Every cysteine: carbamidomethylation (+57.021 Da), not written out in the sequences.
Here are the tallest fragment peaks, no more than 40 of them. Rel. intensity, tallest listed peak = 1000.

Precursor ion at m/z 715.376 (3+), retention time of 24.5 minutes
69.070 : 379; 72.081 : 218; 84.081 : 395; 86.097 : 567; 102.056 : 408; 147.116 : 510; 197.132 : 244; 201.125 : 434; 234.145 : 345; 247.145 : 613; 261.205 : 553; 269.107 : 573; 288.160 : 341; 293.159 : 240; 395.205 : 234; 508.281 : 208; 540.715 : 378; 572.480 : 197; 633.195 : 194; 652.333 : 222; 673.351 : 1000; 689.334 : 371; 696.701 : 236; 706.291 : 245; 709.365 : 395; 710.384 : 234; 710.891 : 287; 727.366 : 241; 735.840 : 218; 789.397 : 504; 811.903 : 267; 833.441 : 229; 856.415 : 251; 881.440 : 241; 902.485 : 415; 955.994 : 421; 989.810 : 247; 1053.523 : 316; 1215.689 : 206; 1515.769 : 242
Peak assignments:
147.12  y1 +K
234.15  y2 +S
652.33  y6
789.40  y7 +H
395.21  y7++
902.49  y8 +L
508.28  y9++ +L
709.37  y13++
727.37  b6
856.42  b7 +E
955.99  b17++
72.08  Imm-V
84.08  Imm-K-NH3
86.10  Imm-L/I
102.06  Imm-E
Hits:
#1 NLRDIDEVSSLLHTSVMSK - 0.90
Mods: none | Theoretical neutral mass: 2143.0943 Da | Explained intensity: 39% | Backbone bonds with an ion: 8 of 18 | From protein: T-complex protein 1 subunit theta (CCT8, A0A9L0T8Z9) | Protein's organism: Equus caballus | Observed mass: 2143.106 Da | Order not shown by the fragments: N1-D6, V8-S10, T14-M17

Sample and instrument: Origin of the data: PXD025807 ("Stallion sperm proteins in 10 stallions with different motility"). This sample is of Equus caballus origin. Experimental condition: material: spermatozoa; method: reversed-phase UHPLC, positive ESI, Q-TOF, auto MS/MS, label-free. The digestion used trypsin. Fragmentation technique: CID.